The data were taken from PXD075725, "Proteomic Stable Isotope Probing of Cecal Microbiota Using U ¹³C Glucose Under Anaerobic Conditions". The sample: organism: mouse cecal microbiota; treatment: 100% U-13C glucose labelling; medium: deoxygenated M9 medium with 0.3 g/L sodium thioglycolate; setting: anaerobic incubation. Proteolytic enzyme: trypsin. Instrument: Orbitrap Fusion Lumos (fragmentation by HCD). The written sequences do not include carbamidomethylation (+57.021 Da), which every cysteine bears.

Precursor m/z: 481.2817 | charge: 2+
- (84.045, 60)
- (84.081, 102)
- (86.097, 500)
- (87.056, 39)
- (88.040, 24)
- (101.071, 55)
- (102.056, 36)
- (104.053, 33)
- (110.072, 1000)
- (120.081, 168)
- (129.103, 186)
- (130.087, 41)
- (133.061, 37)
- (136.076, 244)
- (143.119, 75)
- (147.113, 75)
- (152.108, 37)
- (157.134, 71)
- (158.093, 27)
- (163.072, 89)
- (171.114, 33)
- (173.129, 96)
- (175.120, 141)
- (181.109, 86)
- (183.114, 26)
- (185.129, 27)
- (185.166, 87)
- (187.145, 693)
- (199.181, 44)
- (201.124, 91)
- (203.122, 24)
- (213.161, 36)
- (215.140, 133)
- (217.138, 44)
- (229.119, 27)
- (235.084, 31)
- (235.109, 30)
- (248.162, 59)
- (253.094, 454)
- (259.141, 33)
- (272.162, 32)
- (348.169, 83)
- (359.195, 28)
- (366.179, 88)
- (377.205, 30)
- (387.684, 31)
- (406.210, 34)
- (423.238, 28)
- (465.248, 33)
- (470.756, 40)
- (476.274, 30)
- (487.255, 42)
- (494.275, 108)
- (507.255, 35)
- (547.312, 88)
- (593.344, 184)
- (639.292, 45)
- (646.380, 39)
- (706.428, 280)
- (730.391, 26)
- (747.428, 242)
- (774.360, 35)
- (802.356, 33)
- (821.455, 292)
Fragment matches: 84.045 immonium E-H2O | 84.081 immonium K-NH3 | 86.097 immonium L/I | 102.056 immonium E | 129.103 y1-H2O | 130.087 y1-NH3 | 147.113 y1 | 187.145 a2 | 215.140 b2 | 248.162 y2 | 272.162 int TVA | 359.195 y3-H2O | 377.205 y3 | 476.274 y4 | 547.312 y5 | 646.380 y6 | 747.428 y7
Proposed sequence: TITVAVETK
Estimated probability: 99%
Lower-ranked matches: none
PTMs: none
Molecular formula: C42H76N10O15
Calculated mass: 960.5492 Da
Error: -0.3 ppm
Share of listed intensity explained: 34%
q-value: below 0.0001
Further peaks fit a co-eluting peptide: HDIVAFTR [z=2] - 175.120 y1 | 253.094 b2 | 366.179 b3 | 423.238 y3 | 465.248 b4 | 494.275 y4 | 593.344 y5 | 706.428 y6 | 821.455 y7